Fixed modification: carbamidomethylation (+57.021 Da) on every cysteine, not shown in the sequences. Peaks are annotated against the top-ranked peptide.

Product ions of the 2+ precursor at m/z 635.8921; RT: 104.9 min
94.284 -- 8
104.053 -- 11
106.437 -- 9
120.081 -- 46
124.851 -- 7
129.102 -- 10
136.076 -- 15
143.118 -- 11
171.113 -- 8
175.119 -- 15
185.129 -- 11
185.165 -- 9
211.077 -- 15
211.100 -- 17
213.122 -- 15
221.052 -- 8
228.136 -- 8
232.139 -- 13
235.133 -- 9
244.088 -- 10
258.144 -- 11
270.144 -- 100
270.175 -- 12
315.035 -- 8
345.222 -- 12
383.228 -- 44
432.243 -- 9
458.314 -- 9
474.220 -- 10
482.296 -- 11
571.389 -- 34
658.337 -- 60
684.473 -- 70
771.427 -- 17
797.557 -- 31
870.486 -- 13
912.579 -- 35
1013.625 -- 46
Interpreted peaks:
175.12 → y1 +R
232.14 → y2 +G
345.22 → y3 +L
458.31 → y4 +I
571.39 → y5 +I
684.47 → y6 +L
797.56 → y7 +I
912.58 → y8 +D
1013.63 → y9 +T
258.14 → b3 +SGI
474.22 → b5 +TD
Suggested sequence: SGITDILIILGR (near certain)
Modified residues: none | Bonds covered: 9 of 11 | Precursor neutral mass: 1269.770 Da | Residues whose order the peaks leave open: S1-I3

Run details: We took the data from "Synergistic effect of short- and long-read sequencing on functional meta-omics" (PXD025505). Sample conditions: organism: human gut metagenome; material: feces; clinical group: healthy; extract: protein fraction from sequential DNA/RNA/protein extraction, in-gel tryptic digest. The protease here was trypsin. Spectrometer: Q Exactive HF.